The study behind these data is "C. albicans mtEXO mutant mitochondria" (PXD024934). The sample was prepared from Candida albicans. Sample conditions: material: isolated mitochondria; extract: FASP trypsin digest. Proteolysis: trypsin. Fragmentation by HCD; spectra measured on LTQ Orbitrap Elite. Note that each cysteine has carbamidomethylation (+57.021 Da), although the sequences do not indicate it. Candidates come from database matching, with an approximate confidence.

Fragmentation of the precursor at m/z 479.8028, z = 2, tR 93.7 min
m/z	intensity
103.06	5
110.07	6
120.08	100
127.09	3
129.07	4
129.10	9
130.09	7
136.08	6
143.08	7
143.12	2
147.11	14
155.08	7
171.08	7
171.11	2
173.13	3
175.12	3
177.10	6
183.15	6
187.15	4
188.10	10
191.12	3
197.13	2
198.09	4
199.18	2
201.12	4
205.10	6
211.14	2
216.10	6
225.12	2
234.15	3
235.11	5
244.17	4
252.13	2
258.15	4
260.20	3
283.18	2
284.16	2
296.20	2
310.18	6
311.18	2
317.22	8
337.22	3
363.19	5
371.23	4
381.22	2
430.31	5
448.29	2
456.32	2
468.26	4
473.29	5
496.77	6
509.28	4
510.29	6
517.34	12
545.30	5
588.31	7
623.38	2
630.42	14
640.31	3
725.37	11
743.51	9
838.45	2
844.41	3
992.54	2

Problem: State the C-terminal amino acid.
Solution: K, lysine.

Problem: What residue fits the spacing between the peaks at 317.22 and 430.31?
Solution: A difference of 113.09 is observed; it matches leucine or isoleucine (L/I), residue mass 113.08.

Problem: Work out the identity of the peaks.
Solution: y1-H2O+ at 129.10, y1-NH3+ at 130.09, y1+ at 147.11, a2+ at 188.10, b2-H2O+ at 198.09, b2+ at 216.10, int(SLG) at 258.15, y2+ at 260.20, b3-H2O+ at 311.18, y3+ at 317.22, int(LSLG) at 371.23, y4+ at 430.31, y5+ at 517.34, y6+ at 630.42, y7+ at 743.51

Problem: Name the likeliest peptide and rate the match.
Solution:
* NTLLSLGLK (prob. 0.99)
Likely also present: LGFMGAFSK, 2+, precursor 479.25. Ions: b2+ at 171.11, y2+ at 234.15, y3+ at 381.22, y5+ at 509.28, y6+ at 640.31, y8+ at 844.41